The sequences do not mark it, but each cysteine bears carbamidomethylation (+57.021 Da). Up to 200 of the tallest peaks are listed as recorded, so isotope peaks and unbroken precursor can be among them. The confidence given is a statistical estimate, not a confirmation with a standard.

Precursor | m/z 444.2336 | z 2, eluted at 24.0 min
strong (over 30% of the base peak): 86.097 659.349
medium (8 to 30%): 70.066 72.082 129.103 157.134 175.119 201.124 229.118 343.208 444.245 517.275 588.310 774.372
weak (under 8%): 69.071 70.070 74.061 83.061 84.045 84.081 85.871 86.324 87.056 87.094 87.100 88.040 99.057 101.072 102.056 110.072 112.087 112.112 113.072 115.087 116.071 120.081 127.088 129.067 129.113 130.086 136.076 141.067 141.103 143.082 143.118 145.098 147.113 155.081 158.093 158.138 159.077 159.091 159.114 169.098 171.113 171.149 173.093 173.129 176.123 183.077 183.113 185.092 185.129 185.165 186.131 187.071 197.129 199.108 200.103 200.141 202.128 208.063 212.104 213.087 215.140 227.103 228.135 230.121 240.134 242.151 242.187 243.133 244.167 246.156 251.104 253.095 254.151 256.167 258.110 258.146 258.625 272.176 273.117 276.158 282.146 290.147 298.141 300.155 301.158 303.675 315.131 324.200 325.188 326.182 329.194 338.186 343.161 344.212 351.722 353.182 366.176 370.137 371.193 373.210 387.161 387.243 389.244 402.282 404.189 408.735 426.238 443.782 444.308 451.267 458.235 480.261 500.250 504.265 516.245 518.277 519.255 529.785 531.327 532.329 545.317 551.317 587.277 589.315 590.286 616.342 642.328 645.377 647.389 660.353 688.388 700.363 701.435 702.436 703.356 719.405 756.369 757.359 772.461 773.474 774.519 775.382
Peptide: LDAALNDR, very strong, 99%
PTMs: none
Elemental formula: C36H62N12O14
Precursor mass error: +2.0 ppm
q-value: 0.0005
Order not fixed by the main ion series: none
What each peak is: Imm-L/I at 86.097 | Imm-N at 87.056 | Imm-D at 88.040 | Imm-R-NH3 at 112.087 | int AA-CO at 115.087 | Imm-R at 129.113 | int AA at 143.082 | y1-NH3 at 158.093 | int DA-CO at 159.077 | y1 at 175.119 | y1 isotope at 176.123 | int DA at 187.071 | int LN-CO at 200.141 | a2 at 201.124 | a2 isotope at 202.128 | int LN at 228.135 | b2 at 229.118 | b2 isotope at 230.121 | int AAL at 256.167 | int DAA at 258.110 | y2-NH3 at 273.117 | b3-H2O at 282.146 | y2 at 290.147 | b3 at 300.155 | b3 isotope at 301.158 | int LND at 343.161 | b4-H2O at 353.182 | b4 at 371.193 | y3-NH3 at 387.161 | y3 at 404.189 | y4-NH3 at 500.250 | y4 at 517.275 | y4 isotope at 518.277 | y5 at 588.310 | y5 isotope at 589.315 | y6-NH3 at 642.328 | y6 at 659.349 | y6 isotope at 660.353 | y7-H2O at 756.369 | y7 at 774.372 | y7 isotope at 775.382
Likely co-fragmented peptide: IAGLEVKR, charge 2, m/z 443.28; its peaks: b2 at 185.129 | b3 at 242.151 | y3 at 402.282 | y4 at 531.327 | y6 at 701.435

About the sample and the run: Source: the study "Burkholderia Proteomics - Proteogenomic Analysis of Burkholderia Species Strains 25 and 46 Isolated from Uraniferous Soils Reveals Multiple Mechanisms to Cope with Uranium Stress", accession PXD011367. The sample was taken from Burkholderia sp. H5.7(2011). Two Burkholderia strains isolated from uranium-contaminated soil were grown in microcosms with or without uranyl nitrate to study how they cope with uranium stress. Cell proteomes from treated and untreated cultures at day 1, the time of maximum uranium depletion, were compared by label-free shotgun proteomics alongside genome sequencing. Conditions of this sample: strain: SRS-46; genome: SAMN08567954; material: cells; treatment: untreated (no uranium); dose: 0 µM uranium; time: 1 day; medium: 4 M medium with 0.04% yeast extract. Digestion was done with trypsin. Data were collected on Q Exactive.